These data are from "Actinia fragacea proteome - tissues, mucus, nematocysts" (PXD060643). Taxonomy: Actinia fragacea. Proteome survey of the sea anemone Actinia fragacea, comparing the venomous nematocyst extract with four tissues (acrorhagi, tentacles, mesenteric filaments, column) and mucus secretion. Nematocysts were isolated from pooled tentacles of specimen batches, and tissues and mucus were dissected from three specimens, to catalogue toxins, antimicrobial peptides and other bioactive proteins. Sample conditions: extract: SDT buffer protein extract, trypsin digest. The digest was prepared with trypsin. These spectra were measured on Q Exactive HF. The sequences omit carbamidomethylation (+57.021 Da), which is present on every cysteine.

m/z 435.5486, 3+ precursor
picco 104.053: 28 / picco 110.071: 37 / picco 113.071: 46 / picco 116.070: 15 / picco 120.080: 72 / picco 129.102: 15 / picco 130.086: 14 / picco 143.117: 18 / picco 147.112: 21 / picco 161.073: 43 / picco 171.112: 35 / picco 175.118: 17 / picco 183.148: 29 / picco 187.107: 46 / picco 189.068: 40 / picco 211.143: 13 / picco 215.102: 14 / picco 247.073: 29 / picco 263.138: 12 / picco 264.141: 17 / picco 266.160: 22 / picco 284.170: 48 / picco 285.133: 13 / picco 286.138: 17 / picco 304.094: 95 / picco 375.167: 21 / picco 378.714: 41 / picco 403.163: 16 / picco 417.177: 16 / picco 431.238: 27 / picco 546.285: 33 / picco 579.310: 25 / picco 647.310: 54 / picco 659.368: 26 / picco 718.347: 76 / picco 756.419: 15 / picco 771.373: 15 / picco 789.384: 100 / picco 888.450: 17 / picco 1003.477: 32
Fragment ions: 147.112 y1 +K, 284.170 y2 +H, 431.238 y3 +F, 647.310 y5 +SE, 718.347 y6 +A, 789.384 y7 +A, 888.450 y8 +V, 1003.477 y9 +D, 171.112 b2 +IG, 417.177 b4 +MD, 129.102 y1-H2O, 130.086 y1-NH3, 266.160 y2-H2O, 771.373 y7-H2O, 143.117 a2, 161.073 internal GM-CO, 187.107 internal DV-CO, 189.068 internal GM, 215.102 internal DV, 247.073 internal MD, 285.133 internal FH, 286.138 internal DVA, 304.094 internal GMD, 403.163 internal GMDV, 104.053 Imm-M, 110.071 Imm-H, 120.080 Imm-F
Candidates, best first:
1. IGMDVAASEFHK (0.99)
Mass error: +0.7 ppm
Share of listed intensity explained: 76%
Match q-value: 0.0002
Protein: Enolase (LOC116297526, A0A6P8I1G4)
Position in protein: 288-299
Peptide ends: one end was not made by the enzyme